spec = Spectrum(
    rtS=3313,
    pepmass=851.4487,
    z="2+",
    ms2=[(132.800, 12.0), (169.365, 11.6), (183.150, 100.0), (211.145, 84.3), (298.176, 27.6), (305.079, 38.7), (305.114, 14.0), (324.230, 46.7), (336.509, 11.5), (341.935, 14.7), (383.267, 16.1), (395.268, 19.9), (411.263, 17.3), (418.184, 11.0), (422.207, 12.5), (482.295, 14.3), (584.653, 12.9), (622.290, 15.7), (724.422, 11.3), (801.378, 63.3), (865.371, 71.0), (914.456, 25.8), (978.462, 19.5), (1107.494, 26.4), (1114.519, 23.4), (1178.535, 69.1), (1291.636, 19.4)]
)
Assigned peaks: 422.21 [y3+ +M(+15.99)QK], 622.29 [y5+ +AE], 865.37 [y8+ +GAD], 978.46 [y9+ +I], 1107.49 [y10+ +E], 1178.54 [y11+ +A], 1291.64 [y12+ +L], 298.18 [b3+ +ISP], 411.26 [b4+ +I], 724.42 [b7+ +LAE], 801.38 [y8-CH4SO+], 914.46 [y9-CH4SO+], 383.27 [a4+], 324.23 [int PIL], 395.27 [int PILA]
Rank 1: ISPILAEIGADAEM(+15.99)QK (90%)
Elemental formula: C73H124N18O26S
Explained intensity: 57%
Bond coverage: 8 of 15
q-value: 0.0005
Protein match: Eukaryotic translation initiation factor 3 subunit A (TIF32, A0A8S8ZVP5)
Position in protein: 447-462
Measured neutral mass: 1700.883 Da
Residues the ladder does not order: I1-P3, G9-D11, A12-E13, M14-K16

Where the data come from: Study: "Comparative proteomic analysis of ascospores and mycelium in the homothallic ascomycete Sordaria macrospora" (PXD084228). The sample under study is from Sordaria macrospora. Sample conditions: genotype: wild type; medium: SWG medium. Digest: trypsin. Spectra were recorded on Q Exactive HF using HCD fragmentation.